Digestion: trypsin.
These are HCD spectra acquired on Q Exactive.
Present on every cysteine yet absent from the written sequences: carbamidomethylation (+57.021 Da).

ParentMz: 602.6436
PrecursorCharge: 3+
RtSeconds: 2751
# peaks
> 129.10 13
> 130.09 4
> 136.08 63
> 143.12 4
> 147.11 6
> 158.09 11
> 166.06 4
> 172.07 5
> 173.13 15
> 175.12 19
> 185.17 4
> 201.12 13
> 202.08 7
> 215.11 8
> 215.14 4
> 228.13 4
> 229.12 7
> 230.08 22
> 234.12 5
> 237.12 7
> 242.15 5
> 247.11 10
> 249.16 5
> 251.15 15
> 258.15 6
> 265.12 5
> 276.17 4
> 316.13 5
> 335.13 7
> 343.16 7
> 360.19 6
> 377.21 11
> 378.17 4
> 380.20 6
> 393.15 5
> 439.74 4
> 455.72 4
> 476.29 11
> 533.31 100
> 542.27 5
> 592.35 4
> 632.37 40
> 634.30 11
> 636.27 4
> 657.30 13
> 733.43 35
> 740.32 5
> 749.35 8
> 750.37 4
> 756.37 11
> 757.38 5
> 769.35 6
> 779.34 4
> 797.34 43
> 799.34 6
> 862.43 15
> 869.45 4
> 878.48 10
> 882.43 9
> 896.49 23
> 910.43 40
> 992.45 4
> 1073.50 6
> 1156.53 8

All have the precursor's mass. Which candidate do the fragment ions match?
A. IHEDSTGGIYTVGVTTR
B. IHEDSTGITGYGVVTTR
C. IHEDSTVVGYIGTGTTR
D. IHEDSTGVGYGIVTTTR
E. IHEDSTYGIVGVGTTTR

Candidate A.

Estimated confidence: 99%
Marked peaks: imm. Y at 136.08; y1-NH3 at 158.09; TV-CO internal at 173.13; y1 at 175.12; TV internal at 201.12; GGI internal at 228.13; YT-CO internal at 237.12; YT-H2O internal at 247.11; b2 at 251.15; TVG internal at 258.15; YT internal at 265.12; y2 at 276.17; y3-NH3 at 360.19; y3 at 377.21; b3 at 380.20; y8-H2O(2+) at 439.74; b9(2+) at 455.72; y4 at 476.29; y5 at 533.31; y6 at 632.37; y7 at 733.43; b7 at 740.32; a8 at 769.35; b8-H2O at 779.34; b8 at 797.34; y8-H2O at 878.48; a9 at 882.43; y8 at 896.49; b9 at 910.43; b10 at 1073.50; b11-H2O at 1156.53